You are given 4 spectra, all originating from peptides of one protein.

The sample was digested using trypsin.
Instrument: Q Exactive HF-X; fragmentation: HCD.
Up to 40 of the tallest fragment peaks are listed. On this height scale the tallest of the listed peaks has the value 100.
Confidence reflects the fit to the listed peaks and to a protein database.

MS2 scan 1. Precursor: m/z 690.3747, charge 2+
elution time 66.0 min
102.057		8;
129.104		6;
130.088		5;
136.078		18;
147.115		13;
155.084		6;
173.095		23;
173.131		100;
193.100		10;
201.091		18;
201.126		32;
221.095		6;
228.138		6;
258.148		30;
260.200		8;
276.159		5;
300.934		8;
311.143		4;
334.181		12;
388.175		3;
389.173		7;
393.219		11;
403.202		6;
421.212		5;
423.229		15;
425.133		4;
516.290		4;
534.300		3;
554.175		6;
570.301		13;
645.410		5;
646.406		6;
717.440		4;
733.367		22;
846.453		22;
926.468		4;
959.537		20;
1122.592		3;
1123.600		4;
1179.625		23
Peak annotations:
E immonium 102.057
y1-H2O 129.104
y1-NH3 130.088
Y immonium 136.078
y1 147.115
a2 173.131
GY-CO internal 193.100
b2 201.126
GY internal 221.095
b3 258.148
y2 276.159
YF internal 311.143
LGY internal 334.181
a4 393.219
b4-H2O 403.202
b4 421.212
y3 423.229
b5-H2O 516.290
b5 534.300
y4 570.301
y5 733.367
y6 846.453
y7 959.537
y9 1179.625
Proposed peptide: SLGYLIYFFEK - 99%

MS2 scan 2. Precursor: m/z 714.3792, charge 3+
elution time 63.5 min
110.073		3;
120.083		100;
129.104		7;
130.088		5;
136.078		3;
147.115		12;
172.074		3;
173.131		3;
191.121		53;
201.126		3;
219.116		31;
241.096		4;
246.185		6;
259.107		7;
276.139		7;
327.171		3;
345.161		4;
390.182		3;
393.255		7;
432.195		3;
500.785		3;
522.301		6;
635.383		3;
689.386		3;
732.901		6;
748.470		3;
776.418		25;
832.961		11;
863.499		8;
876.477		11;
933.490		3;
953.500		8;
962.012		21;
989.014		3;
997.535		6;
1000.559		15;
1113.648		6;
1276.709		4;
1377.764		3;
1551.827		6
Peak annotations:
H immonium 110.073
F immonium 120.083
y1-H2O 129.104
y1-NH3 130.088
Y immonium 136.078
y1 147.115
GN internal 172.074
SI-CO internal 173.131
a2 191.121
SI internal 201.126
b2 219.116
GNS-H2O internal 241.096
y2 246.185
GNS internal 259.107
b3 276.139
b4 390.182
y3 393.255
y8^2 500.785
y4 522.301
y5 635.383
y11^2 689.386
y12^2 732.901
y6 748.470
y13^2 776.418
y14^2 832.961
y7 863.499
y15^2 876.477
y17-NH3^2 953.500
y17^2 962.012
y18-NH3^2 989.014
y18^2 997.535
y8 1000.559
y9 1113.648
y10 1276.709
y11 1377.764
y13 1551.827
Proposed peptide: FAGNSISSTYLHDLIEFVK - 99%

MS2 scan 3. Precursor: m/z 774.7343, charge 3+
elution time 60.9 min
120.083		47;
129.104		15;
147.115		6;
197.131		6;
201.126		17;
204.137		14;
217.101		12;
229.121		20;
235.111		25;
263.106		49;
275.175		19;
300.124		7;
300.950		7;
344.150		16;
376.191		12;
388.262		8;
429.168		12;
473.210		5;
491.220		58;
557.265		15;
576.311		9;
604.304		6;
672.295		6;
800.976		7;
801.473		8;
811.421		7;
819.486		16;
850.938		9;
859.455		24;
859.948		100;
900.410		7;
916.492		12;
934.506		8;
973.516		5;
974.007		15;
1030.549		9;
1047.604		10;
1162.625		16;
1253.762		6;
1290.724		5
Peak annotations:
F immonium 120.083
y1-H2O 129.104
y1 147.115
DI-CO internal 201.126
y2 204.137
DI internal 229.121
a2 235.111
b2 263.106
y3 275.175
PSD internal 300.124
DID internal 344.150
b3 376.191
y4 388.262
PSDE internal 429.168
b4-H2O 473.210
b4 491.220
PSDEK internal 557.265
a5 576.311
b5 604.304
PSDEKN[+0.9840] internal 672.295
y15^2 811.421
y8 819.486
y16-H2O^2 850.938
y16^2 859.948
y17^2 916.492
y9 934.506
y18^2 974.007
y19^2 1030.549
y10 1047.604
y11 1162.625
y12 1290.724
Proposed peptide: FDIDIPSDEKN[+0.9840]LDGLNFLAGK - 99%

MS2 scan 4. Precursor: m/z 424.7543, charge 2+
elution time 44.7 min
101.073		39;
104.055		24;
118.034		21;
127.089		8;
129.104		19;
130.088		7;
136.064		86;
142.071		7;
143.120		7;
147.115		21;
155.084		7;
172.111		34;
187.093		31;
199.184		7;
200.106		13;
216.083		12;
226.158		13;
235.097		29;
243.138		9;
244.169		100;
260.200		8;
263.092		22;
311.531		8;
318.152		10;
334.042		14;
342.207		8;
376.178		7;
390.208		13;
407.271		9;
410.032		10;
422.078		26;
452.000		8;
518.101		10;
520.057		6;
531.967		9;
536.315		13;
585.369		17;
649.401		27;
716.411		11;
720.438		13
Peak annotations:
a1 101.073
y1-H2O 129.104
y1-NH3 130.088
y1 147.115
a2 172.111
b2 200.106
y2 260.200
IEF internal 390.208
y3 407.271
y4 536.315
y5 649.401
y6 720.438
Proposed peptide: [+57.0215]-AAIEFIK - 85%

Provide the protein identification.
Glucose-6-phosphate isomerase (pgi, A0A1D2LA04, Brochothrix thermosphacta).

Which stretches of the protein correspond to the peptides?
AAIEFIK (90-96), FAGNSISSTYLHDLIEFVK (115-133), FDIDIPSDEKNLDGLNFLAGK (336-356), SLGYLIYFFEK (392-402).

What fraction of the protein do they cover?
Of the 450 residues in the protein, the peptides cover 58, or 13%.